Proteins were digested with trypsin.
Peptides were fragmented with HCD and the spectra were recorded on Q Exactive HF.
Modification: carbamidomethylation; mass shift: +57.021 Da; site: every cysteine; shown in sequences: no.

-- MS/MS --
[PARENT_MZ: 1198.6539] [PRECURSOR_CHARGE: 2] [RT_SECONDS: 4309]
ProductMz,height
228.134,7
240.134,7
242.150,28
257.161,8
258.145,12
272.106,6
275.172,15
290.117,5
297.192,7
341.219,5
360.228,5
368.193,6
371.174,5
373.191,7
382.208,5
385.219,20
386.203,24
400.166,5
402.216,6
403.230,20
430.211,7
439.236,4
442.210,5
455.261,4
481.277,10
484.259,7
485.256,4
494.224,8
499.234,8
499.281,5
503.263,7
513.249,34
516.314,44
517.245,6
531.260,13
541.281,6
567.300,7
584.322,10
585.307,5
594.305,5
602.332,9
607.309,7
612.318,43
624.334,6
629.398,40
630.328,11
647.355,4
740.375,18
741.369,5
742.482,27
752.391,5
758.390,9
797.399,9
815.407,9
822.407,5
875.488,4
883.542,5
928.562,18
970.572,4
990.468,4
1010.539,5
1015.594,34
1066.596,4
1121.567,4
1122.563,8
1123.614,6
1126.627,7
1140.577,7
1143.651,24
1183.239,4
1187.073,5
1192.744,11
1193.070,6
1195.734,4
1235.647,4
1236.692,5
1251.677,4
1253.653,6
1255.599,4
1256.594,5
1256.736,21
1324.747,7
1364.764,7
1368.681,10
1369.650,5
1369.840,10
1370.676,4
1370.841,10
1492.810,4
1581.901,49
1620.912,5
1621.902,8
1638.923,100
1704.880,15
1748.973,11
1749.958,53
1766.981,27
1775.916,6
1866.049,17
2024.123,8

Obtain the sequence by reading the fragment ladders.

Since the precursor at m/z 1198.6539 has charge 2+, its neutral mass is 2395.293 Da.

y ions, from the C-terminus, starting at water plus a proton (19.018):
y2 275.172: +256.154 = a mass that would fit K + Q
y3 403.230: +128.058 = Q
y4 516.314: +113.084 = L/I
y5 629.398: +113.084 = L/I
y6 742.482: +113.084 = L/I
y7 928.562: +186.080 = W
y8 1015.594: +87.032 = S
y9 1143.651: +128.057 = Q
y10 1256.736: +113.085 = L/I
y ion 1581.901: +325.165 = a stretch of undetermined residues
y ion 1638.923: +57.022 = G
y ion 1766.981: +128.058 = Q
y ion 1866.049: +99.068 = V
y ion 2024.123: +158.074 = a mass that would fit A + S, or G + T
MH+ minus the last y ion: 372.18 = maybe W + W

Reading from the N-terminal end, the b series starts at a proton (1.007):
b ion 242.150: +241.143 = a mass that would fit L/I + Q
b ion 373.191: +131.041 = M
b ion 430.211: +57.020 = G
b ion 531.260: +101.049 = T
b ion 630.328: +99.068 = V
b ion 758.390: +128.062 = Q
b ion 815.407: +57.017 = G
b ion 1140.577: +325.170 = a stretch of undetermined residues
b ion 1253.653: +113.076 = L/I

Sequence with mass gaps: <241.143>MGTVQG<325.170>LQSWLLLQ<256.154>. Leu and Ile weigh the same, so both are written L.

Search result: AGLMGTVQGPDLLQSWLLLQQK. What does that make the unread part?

241.143 Da is AGL, whose residues add up to 241.143.
325.170 Da is PDL, whose residues add up to 325.164.
256.154 Da is QK, whose residues add up to 256.154.
The whole peptide comes to 2395.293 Da, against 2395.293 measured.

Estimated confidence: confident, 99%
Fragment ions:
- internal VQ, 228.134
- b3, 242.150
- y2-H2O, 257.161
- y2-NH3, 258.145
- internal MGT-H2O, 272.106
- y2, 275.172
- internal MGT, 290.117
- b4, 373.191
- internal VQGP, 382.208
- y3-H2O, 385.219
- y3-NH3, 386.203
- a5, 402.216
- y3, 403.230
- b5, 430.211
- a6, 503.263
- b6-H2O, 513.249
- y4, 516.314
- b6, 531.260
- a7, 602.332
- b7-H2O, 612.318
- y5, 629.398
- b7, 630.328
- b8-H2O, 740.375
- y6, 742.482
- b8, 758.390
- b9-H2O, 797.399
- b9, 815.407
- y15-NH3++, 875.488
- y7, 928.562
- y8, 1015.594
- b12-H2O, 1122.563
- y9-NH3, 1126.627
- b12, 1140.577
- y9, 1143.651
- b13-H2O, 1235.647
- b13, 1253.653
- y10, 1256.736
- y13, 1581.901
- y14-H2O, 1620.912
- y14-NH3, 1621.902
- y14, 1638.923
- y15-H2O, 1748.973
- y15-NH3, 1749.958
- y15, 1766.981
- y16, 1866.049
- y18, 2024.123